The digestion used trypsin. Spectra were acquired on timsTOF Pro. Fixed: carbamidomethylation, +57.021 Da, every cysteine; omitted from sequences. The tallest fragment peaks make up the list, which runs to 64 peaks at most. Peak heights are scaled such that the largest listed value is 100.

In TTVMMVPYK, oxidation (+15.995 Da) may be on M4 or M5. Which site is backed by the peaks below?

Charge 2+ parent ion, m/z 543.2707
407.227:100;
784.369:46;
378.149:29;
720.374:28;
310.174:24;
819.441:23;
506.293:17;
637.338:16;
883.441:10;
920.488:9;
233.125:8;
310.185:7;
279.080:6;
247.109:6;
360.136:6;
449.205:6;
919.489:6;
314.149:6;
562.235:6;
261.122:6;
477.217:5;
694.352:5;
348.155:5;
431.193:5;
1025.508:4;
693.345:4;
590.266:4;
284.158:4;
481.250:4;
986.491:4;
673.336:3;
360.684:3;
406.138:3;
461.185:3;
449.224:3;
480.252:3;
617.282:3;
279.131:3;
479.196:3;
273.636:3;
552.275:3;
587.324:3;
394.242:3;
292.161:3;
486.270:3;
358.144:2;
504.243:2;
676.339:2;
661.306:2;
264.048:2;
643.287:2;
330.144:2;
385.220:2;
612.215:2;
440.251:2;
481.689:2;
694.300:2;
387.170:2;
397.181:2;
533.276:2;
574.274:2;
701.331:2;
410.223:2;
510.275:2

The site that agrees with b4 at 449.205 and y5 at 637.338 is M4 and not M5. The peptide is TTVM[+15.9949]MVPYK; the site is M4.

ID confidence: 99%
Labelled peaks:
int PY-CO 233.13
int VM[+15.9949] 247.11
int PY 261.12
int M[+15.9949]M 279.08
b3-H2O 284.16
y2-H2O 292.16
y2 310.17
int TVM[+15.9949]-H2O 330.14
int TVM[+15.9949] 348.16
int VM[+15.9949]M 378.15
y3 407.23
b4-H2O 431.19
b4 449.21
int VM[+15.9949]MV 477.22
int TVM[+15.9949]M 479.20
y4 506.29
b5-H2O 562.24
y5 637.34
b6-H2O 661.31
y6-CH4SO 720.37
y6 784.37
y7-CH4SO 819.44
y7 883.44
y8-CH4SO 920.49